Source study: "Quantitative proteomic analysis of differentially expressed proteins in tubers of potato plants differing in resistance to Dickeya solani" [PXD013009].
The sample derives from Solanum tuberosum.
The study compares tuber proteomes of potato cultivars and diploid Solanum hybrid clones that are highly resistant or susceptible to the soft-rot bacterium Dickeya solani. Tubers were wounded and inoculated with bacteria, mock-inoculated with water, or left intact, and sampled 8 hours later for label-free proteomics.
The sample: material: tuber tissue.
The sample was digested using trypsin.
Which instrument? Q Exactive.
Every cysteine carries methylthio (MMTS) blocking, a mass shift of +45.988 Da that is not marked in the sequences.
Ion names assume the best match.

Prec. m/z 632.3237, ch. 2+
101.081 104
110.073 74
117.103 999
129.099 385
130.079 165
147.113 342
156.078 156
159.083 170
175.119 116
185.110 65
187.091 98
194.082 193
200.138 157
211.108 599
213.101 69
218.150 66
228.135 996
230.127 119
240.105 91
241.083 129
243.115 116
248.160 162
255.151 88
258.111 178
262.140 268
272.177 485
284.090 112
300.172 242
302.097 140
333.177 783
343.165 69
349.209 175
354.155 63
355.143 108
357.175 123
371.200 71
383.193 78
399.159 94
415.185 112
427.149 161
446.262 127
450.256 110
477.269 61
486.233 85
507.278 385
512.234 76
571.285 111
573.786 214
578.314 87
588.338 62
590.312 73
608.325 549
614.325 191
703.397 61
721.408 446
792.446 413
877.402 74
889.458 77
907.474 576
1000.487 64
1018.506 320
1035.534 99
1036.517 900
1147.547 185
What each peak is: 147.113 [y1] | 200.138 [a2] | 211.108 [b2-NH3] | 228.135 [b2] | 248.160 [y2] | 258.111 [internal-QE] | 349.209 [y3] | 357.175 [b3] | 450.256 [y4] | 507.278 [y5] | 573.786 [y11-H2O++] | 590.312 [y6-H2O] | 608.325 [y6] | 703.397 [y7-H2O] | 721.408 [y7] | 792.446 [y8] | 889.458 [y9-H2O] | 907.474 [y9] | 1018.506 [y10-H2O] | 1036.517 [y10] | 1147.547 [y11-NH3]
ID: VQEDALTGTTTK
Assignment confidence: very strong
Alternatives: none
Elemental formula: C52H90N14O22
Calculated mass: 1262.6354 Da
Precursor mass error: -2.0 ppm
Explained intensity: 50%
Backbone bonds with an ion: 10 of 11
Organism: Solanum tuberosum